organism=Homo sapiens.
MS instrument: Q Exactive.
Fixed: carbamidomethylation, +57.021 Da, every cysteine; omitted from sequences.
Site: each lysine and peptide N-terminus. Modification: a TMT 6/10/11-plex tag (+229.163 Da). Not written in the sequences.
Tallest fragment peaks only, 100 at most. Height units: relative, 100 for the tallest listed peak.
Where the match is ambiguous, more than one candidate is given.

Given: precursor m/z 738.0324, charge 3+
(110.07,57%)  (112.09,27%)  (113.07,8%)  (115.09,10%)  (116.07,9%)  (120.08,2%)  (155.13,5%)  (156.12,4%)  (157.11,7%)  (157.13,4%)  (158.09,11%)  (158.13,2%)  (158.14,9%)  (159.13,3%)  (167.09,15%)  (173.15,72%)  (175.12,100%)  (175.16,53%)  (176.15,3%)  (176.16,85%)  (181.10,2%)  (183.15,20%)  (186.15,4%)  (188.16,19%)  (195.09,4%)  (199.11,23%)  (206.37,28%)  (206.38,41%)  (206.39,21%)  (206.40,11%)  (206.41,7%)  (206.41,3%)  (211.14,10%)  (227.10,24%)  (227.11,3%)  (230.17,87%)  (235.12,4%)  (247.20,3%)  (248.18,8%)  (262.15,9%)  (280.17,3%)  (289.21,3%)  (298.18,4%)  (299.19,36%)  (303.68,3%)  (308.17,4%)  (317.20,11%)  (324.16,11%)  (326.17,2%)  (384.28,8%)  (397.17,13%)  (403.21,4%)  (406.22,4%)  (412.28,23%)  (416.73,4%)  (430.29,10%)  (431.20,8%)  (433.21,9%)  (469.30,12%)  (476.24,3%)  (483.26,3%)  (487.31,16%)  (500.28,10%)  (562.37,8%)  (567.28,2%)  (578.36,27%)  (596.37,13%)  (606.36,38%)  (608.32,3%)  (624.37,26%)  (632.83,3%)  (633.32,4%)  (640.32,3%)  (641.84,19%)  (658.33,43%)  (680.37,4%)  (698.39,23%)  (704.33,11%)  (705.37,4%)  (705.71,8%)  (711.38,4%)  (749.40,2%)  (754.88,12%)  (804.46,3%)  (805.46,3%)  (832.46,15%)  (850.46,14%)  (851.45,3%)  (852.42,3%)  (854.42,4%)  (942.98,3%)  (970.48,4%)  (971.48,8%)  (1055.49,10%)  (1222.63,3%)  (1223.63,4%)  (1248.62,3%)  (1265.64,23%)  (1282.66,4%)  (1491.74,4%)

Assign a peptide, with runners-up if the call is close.
1. S(ph)LGHPEPLSNGRPQGNSR (confidence 0.99)

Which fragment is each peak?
{"y1": 175.12, "cleaved tag": 230.17, "imm. H": 110.07, "y6": 658.33, "b4-H3PO4": 606.36, "imm. R-NH3": 112.09, "y12-NH3": 1265.64, "b2-H3PO4": 412.28, "y12++": 641.84, "b6-H3PO4": 832.46, "b1": 397.17, "b3-H3PO4": 469.30, "y14++": 754.88, "y1-NH3": 158.09, "b4": 704.33, "int(PEP)": 324.16, "y10-NH3": 1055.49, "y4": 433.21, "y2": 262.15, "parent-H3PO4+++ iso1": 705.71, "y1-H2O": 157.11, "y14-NH3": 1491.74, "parent-H3PO4+++": 705.37, "y12-NH3++": 633.32, "b6-H3PO4++": 416.73, "y12": 1282.66, "int(PLS)": 298.18, "int(LGH)": 308.17, "y8-NH3": 854.42, "y6-H2O": 640.32, "int(PLS-H2O)": 280.17, "b4-H3PO4++": 303.68, "y12-H2O++": 632.83, "b3": 567.28}

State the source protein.
Presenilin-1 (PSEN1, P49768), residues 43 to 60.